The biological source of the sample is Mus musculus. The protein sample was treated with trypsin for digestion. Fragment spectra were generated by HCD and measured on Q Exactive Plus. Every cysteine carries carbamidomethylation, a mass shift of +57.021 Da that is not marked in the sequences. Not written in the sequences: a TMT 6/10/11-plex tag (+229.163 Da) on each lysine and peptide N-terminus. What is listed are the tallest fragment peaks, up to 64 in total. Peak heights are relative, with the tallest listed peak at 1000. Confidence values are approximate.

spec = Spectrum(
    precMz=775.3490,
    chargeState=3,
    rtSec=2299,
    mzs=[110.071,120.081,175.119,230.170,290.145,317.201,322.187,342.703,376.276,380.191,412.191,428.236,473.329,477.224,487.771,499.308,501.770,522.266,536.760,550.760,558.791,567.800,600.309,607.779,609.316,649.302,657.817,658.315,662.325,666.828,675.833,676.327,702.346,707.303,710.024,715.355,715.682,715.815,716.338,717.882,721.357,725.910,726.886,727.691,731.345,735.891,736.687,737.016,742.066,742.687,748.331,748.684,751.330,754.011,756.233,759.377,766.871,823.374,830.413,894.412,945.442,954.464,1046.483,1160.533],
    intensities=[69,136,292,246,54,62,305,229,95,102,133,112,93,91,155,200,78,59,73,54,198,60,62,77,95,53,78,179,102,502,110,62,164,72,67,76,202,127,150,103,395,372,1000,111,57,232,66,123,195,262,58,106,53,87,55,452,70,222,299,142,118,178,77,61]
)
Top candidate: RTQS[Phospho]GNFNTDAPGM[Oxidation]AEFR 0.85 or RT[Phospho]QSGNFNTDAPGM[Oxidation]AEFR 0.10
Mods: phosphorylation on S4 and oxidation on M14
Calculated mass: 2323.0256 Da
Precursor error: -0.2 ppm
Explained intensity: 50%
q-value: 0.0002
Source protein: Liprin-beta-2 (Ppfibp2, O35711)
Residues: 515-532
Order taken from the database: R1-N6, T9-D10, P12-M14, A15-E16
Ions assigned under the best match:
- immonium F, 120.081
- y1, 175.119
- whole tag, 230.170
- y2, 322.187
- b4-H3PO4²⁺, 342.703
- y7-CH4SO²⁺, 380.191
- y7²⁺, 412.191
- b6-H3PO4²⁺, 428.236
- b6²⁺, 477.224
- b7-H3PO4²⁺, 501.770
- y4, 522.266
- b7²⁺, 550.760
- b8-H3PO4²⁺, 558.791
- b8²⁺, 607.779
- b9-H3PO4²⁺, 609.316
- b9-H2O²⁺, 649.302
- y6-CH4SO, 662.325
- b10-H3PO4²⁺, 666.828
- b11-H3PO4²⁺, 702.346
- b10-NH3²⁺, 707.303
- b10²⁺, 715.815
- precursor-H3PO4³⁺, 742.687
- b11²⁺, 751.330
- precursor-CH4SO³⁺, 754.011
- y7-CH4SO, 759.377
- y7, 823.374
- y8-CH4SO, 830.413
- y8, 894.412
- y9-CH4SO, 945.442
- y10-CH4SO, 1046.483
- y11-CH4SO, 1160.533